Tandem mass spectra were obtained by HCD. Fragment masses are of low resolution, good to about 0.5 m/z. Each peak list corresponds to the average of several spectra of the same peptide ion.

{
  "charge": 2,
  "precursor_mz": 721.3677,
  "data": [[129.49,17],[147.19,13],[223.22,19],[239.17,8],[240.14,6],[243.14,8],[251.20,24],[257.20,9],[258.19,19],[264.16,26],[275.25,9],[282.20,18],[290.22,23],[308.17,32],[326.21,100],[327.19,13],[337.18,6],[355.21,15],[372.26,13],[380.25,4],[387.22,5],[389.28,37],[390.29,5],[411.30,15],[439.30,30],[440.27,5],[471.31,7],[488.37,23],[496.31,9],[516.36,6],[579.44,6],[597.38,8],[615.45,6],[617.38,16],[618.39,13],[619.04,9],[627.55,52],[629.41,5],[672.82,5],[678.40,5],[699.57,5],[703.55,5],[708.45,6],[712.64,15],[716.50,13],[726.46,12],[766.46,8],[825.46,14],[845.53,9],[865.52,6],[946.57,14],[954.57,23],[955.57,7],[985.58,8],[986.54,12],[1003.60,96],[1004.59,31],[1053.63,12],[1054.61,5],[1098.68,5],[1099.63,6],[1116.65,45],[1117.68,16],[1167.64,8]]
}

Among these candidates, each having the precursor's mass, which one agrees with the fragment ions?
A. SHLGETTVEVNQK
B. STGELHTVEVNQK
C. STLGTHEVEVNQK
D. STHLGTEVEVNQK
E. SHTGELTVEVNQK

Answer: D
Ion matches (b and y): 11 for A, 12 for B, 14 for C, 20 for D and 13 for E.

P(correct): 99%
Peak labels:
* 147.19 = y1
* 257.20 = y2-H2O
* 258.19 = y2-NH3
* 275.25 = y2
* 308.17 = b3-H2O
* 326.21 = b3
* 372.26 = y3-NH3
* 389.28 = y3
* 390.29 = y3 iso1
* 411.30 = a4
* 439.30 = b4
* 440.27 = b4 iso1
* 471.31 = y4-NH3
* 488.37 = y4
* 496.31 = b5
* 579.44 = b6-H2O
* 597.38 = b6
* 617.38 = y5
* 627.55 = y11²⁺
* 699.57 = y6-NH3
* 708.45 = b7-H2O
* 712.64 = prec-H2O²⁺
* 716.50 = y6
* 726.46 = b7
* 825.46 = b8
* 845.53 = y7
* 946.57 = y8
* 954.57 = b9
* 955.57 = b9 iso1
* 985.58 = y9-H2O
* 986.54 = y9-NH3
* 1003.60 = y9
* 1004.59 = y9 iso1
* 1053.63 = b10
* 1054.61 = b10 iso1
* 1098.68 = y10-H2O
* 1099.63 = y10-NH3
* 1116.65 = y10
* 1117.68 = y10 iso1
* 1167.64 = b11